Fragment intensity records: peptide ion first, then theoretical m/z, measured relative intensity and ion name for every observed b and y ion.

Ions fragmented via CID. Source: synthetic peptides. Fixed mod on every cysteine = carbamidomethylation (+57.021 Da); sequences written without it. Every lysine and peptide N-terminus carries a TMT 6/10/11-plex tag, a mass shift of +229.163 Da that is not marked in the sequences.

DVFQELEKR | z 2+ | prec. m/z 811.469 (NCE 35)
345.197 15 b(1)
387.755 1 y(4)++
444.266 9 b(2)
516.306 2 y(6)++
532.377 37 y(2)
589.840 4 y(7)++
591.334 9 b(3)
639.374 100 y(8)++
661.419 4 y(3)
719.393 10 b(4)
724.414 12 b(8)++
774.503 16 y(4)
848.435 17 b(5)
903.546 6 y(5)
961.519 8 b(6)
1031.605 5 y(6)
1090.562 27 b(7)
1178.673 10 y(7)
1277.741 8 y(8)
1447.820 8 b(8)

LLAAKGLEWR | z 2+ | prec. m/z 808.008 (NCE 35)
343.254 38 b(1)
361.198 75 y(2)
456.338 30 b(2)
478.339 9 b(5)++
490.241 16 y(3)
506.850 9 b(6)++
509.306 2 y(6)++
527.375 20 b(3)
544.824 8 y(7)++
563.392 14 b(7)++
580.343 6 y(8)++
598.413 55 b(4)
603.325 6 y(4)
627.913 31 b(8)++
636.885 11 y(9)++
660.346 34 y(5)
720.953 27 b(9)++
955.670 19 b(5)
1012.692 6 b(6)
1017.604 42 y(6)
1088.641 20 y(7)
1125.776 19 b(7)
1159.678 31 y(8)
1254.819 100 b(8)
1272.763 44 y(9)
1440.898 23 b(9)

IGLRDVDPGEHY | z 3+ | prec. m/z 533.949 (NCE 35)
319.140 2 y(2)
392.748 3 b(5)++
499.795 100 b(7)++
576.832 1 b(9)++
602.257 28 y(5)
641.354 12 b(10)++
709.883 5 b(11)++

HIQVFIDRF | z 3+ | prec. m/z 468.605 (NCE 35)
166.086 8 y(1)
219.111 3 y(3)++
240.660 4 b(2)++
275.653 2 y(4)++
304.690 100 b(3)++
322.187 9 y(2)
349.187 9 y(5)++
354.224 46 b(4)++
367.229 37 b(1)
398.721 7 y(6)++
427.758 14 b(5)++
437.214 24 y(3)
480.313 28 b(2)
484.300 1 b(6)++
519.293 7 y(8)++
541.813 5 b(7)++
550.298 44 y(4)
608.372 22 b(3)
619.864 23 b(8)++
697.367 60 y(5)
707.440 12 b(4)
796.435 36 y(6)
854.509 2 b(5)
924.494 1 y(7)

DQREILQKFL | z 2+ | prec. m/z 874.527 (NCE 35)
345.197 6 b(1)
473.256 1 b(2)
629.357 2 b(3)
636.428 8 y(3)
638.403 2 y(8)++
702.432 100 y(9)++
735.446 8 b(8)++
758.399 3 b(4)
764.487 6 y(4)
808.980 21 b(9)++
877.571 3 y(5)
984.568 2 b(6)
990.655 4 y(6)
1112.626 3 b(7)
1119.698 5 y(7)
1403.857 4 y(9)

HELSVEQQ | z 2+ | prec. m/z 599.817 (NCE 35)
275.135 8 y(2)
348.698 1 b(4)++
367.229 4 b(1)
398.232 2 b(5)++
404.178 5 y(3)
462.753 22 b(6)++
496.272 9 b(2)
503.246 4 y(4)
526.782 100 b(7)++
590.278 20 y(5)
609.356 13 b(3)
696.388 11 b(4)
703.362 3 y(6)
795.456 34 b(5)
832.405 2 y(7)
924.499 44 b(6)
1052.557 24 b(7)

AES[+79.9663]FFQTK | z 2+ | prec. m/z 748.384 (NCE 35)
301.207 18 b(1)
376.276 43 y(1)
430.250 50 b(2)
477.323 42 y(2)
533.762 1 y(6)++
597.248 4 b(3)
598.284 2 y(7)++
605.382 33 y(3)
752.450 11 y(4)
891.385 21 b(5)
899.519 100 y(5)
1019.444 22 b(6)
1066.517 18 y(6)
1120.491 4 b(7)
1195.560 2 y(7)

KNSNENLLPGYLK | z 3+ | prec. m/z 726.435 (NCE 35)
376.276 6 y(1)
403.752 8 y(5)++
451.777 2 b(4)++
460.294 1 y(6)++
489.360 7 y(2)
516.298 7 b(5)++
516.836 1 y(7)++
573.319 20 b(6)++
573.858 16 y(8)++
587.428 3 b(1)
629.861 92 b(7)++
638.379 2 y(9)++
652.423 9 y(3)
686.403 100 b(8)++
695.401 9 y(10)++
701.471 5 b(2)
709.445 9 y(4)
734.930 1 b(9)++
763.441 2 b(10)++
788.503 2 b(3)
795.938 1 y(12)++
806.497 96 y(5)
844.972 4 b(11)++
901.514 4 b(12)++
902.546 2 b(4)
919.581 7 y(6)
1031.589 1 b(5)
1032.666 2 y(7)
1146.708 1 y(8)
1258.716 2 b(7)
1371.800 6 b(8)